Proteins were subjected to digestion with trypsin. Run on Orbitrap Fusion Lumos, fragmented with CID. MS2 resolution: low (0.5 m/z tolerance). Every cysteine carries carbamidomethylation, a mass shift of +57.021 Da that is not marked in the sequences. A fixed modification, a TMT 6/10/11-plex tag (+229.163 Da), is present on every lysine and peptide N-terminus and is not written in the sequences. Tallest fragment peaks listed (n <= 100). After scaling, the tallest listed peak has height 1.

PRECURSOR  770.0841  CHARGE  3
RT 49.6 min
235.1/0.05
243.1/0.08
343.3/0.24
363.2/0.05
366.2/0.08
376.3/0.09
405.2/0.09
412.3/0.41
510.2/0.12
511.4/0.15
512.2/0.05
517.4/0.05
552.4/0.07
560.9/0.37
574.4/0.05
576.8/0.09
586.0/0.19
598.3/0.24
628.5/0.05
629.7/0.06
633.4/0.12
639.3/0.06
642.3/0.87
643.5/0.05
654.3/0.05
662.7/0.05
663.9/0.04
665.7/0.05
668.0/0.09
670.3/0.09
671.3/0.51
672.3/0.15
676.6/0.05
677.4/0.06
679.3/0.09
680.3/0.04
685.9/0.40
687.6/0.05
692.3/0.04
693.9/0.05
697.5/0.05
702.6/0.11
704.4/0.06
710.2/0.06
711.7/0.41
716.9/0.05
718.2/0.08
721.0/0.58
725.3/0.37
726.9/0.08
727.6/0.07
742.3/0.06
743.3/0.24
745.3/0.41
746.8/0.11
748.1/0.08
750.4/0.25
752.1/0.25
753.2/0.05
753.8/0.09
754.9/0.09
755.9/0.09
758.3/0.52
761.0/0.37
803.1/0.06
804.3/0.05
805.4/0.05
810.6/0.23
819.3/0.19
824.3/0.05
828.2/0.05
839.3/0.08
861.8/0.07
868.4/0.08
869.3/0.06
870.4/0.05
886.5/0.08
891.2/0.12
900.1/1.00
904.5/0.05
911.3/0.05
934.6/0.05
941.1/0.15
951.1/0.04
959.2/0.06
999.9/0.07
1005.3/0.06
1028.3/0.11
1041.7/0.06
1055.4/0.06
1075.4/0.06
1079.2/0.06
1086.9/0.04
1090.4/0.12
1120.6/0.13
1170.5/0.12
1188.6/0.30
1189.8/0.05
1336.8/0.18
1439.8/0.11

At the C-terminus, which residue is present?
K (lysine).

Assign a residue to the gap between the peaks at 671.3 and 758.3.
A residue mass of 87.0, that of serine (S), matches the observed gap of 87.0.

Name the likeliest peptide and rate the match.
LS(ph)PPVASGGIPHQSPPTK [99%]

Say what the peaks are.
* 900.1 = y(16)^2+
* 758.3 = y(5)
* 671.3 = y(4)
* 412.3 = b(2)-H3PO4 or y(9)^3+
* 711.7 = b(12)^2+
* 560.9 = y(8)^2+
* 1188.6 = b(10)
* 343.3 = b(1)
* 810.6 = b(14)-H2O^2+
* 586.0 = b(10)-H2O^2+
* 819.3 = b(14)^2+ or b(15)-H3PO4^2+
* 672.3 = y(4) M+1
* 1120.6 = y(8)
* 510.2 = b(2)
* 1170.5 = b(10)-H2O
* 891.2 = y(16)-H2O^2+
* 376.3 = y(1)
* 753.8 = y(13)^2+
* 886.5 = y(6)
* 726.9 = b(13)-H3PO4^2+
* 803.1 = y(14)^2+
* 1075.4 = b(9)
* 704.4 = b(4)
* 1189.8 = b(10) M+1
* 934.6 = y(17)-H3PO4^2+
* 662.7 = b(12)-H3PO4^2+
* 574.4 = y(3)

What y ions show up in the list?
y1, y3, y4, y5, y6, y8, y13, y14 and y16.

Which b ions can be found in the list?
b1, b2, b4, b9, b10 and b12.

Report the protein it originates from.
Msx2-interacting protein (SPEN, Q96T58), residues 2480 to 2497.

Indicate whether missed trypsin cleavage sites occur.
Missed cleavages: none.